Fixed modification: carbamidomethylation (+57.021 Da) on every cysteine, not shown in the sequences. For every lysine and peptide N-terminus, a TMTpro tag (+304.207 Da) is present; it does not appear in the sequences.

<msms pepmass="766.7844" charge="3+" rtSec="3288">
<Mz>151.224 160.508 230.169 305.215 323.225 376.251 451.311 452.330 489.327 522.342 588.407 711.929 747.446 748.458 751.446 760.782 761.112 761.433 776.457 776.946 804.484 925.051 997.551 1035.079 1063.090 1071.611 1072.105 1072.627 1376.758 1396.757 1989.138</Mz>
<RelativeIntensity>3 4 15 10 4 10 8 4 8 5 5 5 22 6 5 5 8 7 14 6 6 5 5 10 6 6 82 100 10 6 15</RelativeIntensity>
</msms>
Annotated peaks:
mz,ion
305.215,tag ion
376.251,b_1
451.311,y_1
489.327,b_2
588.407,b_3
711.929,b_7^2+
760.782,parent-H2O^3+
761.112,parent-NH3^3+
776.457,b_8^2+
804.484,b_5
Proposed sequence: ALVSEWKEPQAK, probability 0.99
Precursor mass error: -10.9 ppm | Explained intensity: 19% | From protein: DNA damage-binding protein 1 (DDB1, Q16531) | Residues: 485-496 | Neutral mass: 2297.331 Da

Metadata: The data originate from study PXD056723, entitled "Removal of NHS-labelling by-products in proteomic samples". Species listed for the study: Homo sapiens and Bos taurus. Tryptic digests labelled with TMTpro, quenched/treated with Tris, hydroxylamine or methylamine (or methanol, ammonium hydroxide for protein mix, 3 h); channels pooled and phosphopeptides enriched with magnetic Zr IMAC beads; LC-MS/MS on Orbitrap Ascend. The digesting enzyme was trypsin. Which instrument and fragmentation? Orbitrap Ascend and HCD.